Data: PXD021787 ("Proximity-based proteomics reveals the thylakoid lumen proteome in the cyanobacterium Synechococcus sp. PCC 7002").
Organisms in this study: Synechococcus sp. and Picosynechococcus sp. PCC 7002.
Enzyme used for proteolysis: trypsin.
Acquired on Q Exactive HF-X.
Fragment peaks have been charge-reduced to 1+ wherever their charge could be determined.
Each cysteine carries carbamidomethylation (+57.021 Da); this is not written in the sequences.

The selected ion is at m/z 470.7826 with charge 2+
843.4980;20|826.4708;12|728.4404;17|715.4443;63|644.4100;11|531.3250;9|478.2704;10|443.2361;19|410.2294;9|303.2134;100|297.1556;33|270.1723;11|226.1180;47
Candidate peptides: {"PQAILDKR": "99%"}
Molecular formula: C41H73N13O12 | Explained intensity: 82% | Cleavages seen: 5 of 7 | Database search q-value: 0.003 | Source protein: Elongation factor P (efp, B1XKV1) | Peptide ends: one end was not made by the enzyme | Order not fixed by the main ion series: L5-D6, K7-R8
What each peak is:
843.4980;20 [y(7)]|826.4708;12 [y(7)-NH3]|728.4404;17 [n/a]|715.4443;63 [y(6)]|644.4100;11 [y(5)]|531.3250;9 [y(4)]|478.2704;10 [n/a]|443.2361;19 [n/a]|410.2294;9 [n/a]|303.2134;100 [y(2)]|297.1556;33 [b(3)]|270.1723;11 [n/a]|226.1180;47 [b(2)]